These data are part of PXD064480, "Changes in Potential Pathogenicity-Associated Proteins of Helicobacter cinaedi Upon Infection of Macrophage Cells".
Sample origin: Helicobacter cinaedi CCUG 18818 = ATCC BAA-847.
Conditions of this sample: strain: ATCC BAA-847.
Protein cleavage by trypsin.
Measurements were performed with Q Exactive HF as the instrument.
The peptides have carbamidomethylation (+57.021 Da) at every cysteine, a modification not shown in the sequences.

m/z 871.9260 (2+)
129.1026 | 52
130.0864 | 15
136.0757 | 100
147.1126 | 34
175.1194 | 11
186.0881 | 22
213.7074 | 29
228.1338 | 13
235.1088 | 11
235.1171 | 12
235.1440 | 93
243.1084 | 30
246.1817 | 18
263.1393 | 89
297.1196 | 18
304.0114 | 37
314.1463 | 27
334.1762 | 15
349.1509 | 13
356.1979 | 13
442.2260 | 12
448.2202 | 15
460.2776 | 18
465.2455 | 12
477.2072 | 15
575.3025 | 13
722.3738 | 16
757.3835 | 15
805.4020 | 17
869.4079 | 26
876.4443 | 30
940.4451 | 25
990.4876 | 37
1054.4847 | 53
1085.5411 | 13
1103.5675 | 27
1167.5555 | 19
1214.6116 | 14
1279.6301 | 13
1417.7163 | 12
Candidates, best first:
- VYANQLNAM[Oxidation]FDDVVK, probability 99%
Modifications: oxidation on M9 | Formula: C77H119N19O25S | Mass error: +1.7 ppm | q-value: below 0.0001 | Protein match: ATP synthase gamma chain (atpG, A0AAI8QGD5) | Protein positions: 45-59 | Organism: Helicobacter cinaedi | Neutral mass: 1741.837 Da
Fragment matches:
129.1026 | 52 (y1-H2O+)
130.0864 | 15 (y1-NH3+)
136.0757 | 100 (immonium Y)
147.1126 | 34 (y1+)
175.1194 | 11 (n/a)
186.0881 | 22 (int(AN))
213.7074 | 29 (n/a)
228.1338 | 13 (int(LN))
235.1088 | 11 (int(YA))
235.1171 | 12 (n/a)
235.1440 | 93 (a2+)
243.1084 | 30 (int(NQ))
246.1817 | 18 (y2+)
263.1393 | 89 (b2+)
297.1196 | 18 (n/a)
304.0114 | 37 (n/a)
314.1463 | 27 (int(ANQ))
334.1762 | 15 (b3+)
349.1509 | 13 (int(YAN))
356.1979 | 13 (n/a)
442.2260 | 12 (n/a)
448.2202 | 15 (b4+)
460.2776 | 18 (y4+)
465.2455 | 12 (n/a)
477.2072 | 15 (int(YANQ))
575.3025 | 13 (y5+)
722.3738 | 16 (y6+)
757.3835 | 15 (n/a)
805.4020 | 17 (n/a)
869.4079 | 26 (y7+)
876.4443 | 30 (y8-CH4SO+)
940.4451 | 25 (y8+)
990.4876 | 37 (y9-CH4SO+)
1054.4847 | 53 (y9+)
1085.5411 | 13 (n/a)
1103.5675 | 27 (y10-CH4SO+)
1167.5555 | 19 (n/a)
1214.6116 | 14 (n/a)
1279.6301 | 13 (n/a)
1417.7163 | 12 (n/a)